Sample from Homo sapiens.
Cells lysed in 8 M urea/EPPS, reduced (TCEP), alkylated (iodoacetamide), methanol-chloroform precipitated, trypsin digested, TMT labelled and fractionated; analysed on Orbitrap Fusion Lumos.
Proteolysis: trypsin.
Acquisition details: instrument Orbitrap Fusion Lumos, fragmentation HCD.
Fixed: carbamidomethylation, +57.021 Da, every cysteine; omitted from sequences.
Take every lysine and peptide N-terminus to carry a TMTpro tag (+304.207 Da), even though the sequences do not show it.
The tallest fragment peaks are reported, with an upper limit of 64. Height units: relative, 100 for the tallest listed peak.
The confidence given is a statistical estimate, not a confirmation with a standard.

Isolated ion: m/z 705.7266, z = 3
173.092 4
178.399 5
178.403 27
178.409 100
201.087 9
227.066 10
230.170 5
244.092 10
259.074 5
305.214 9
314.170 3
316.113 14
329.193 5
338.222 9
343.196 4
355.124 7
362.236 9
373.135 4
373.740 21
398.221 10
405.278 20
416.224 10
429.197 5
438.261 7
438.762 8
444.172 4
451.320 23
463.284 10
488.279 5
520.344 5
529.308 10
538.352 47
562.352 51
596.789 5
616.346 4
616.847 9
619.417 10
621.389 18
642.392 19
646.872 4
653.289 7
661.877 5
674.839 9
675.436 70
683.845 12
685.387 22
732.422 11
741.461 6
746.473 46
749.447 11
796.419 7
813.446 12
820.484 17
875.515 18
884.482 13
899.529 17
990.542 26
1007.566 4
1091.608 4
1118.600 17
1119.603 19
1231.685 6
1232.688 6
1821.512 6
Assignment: GTVLAEDQLAQM(+15.99)SK
Reliability: 99%
Elemental formula: C78[13C]14H157N19[15N]4O30S; Mass error: +1.9 ppm; Matched intensity: 59%; Bonds covered: 13 of 13; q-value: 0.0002; Protein: Vacuolar-sorting protein SNF8 (SNF8, Q96H20); Location: 25-38; Organism: Homo sapiens; Precursor neutral mass: 2114.158 Da
Explained peaks: 173.092: internal AE-CO, 201.087: internal AE, 244.092: internal DQ, 305.214: intact tag, 314.170: internal LAE, 316.113: internal AED, 343.196: y3++, 355.124: internal EDQ-H2O, 362.236: b1+, 373.135: internal EDQ, 398.221: y4-H2O++, 429.197: internal LAED, 444.172: internal AEDQ, 451.320: y1+, 463.284: b2+, 520.344: y2-H2O+, 538.352: y2+, 562.352: b3+, 621.389: y3-CH4SO+, 675.436: b4+, 685.387: y3+, 746.473: b5+, 749.447: y4-CH4SO+, 796.419: y4-NH3+, 813.446: y4+, 820.484: y5-CH4SO+, 875.515: b6+, 884.482: y5+, 990.542: b7+, 1118.600: b8+, 1119.603: b8+ iso1, 1231.685: b9+, 1232.688: b9+ iso1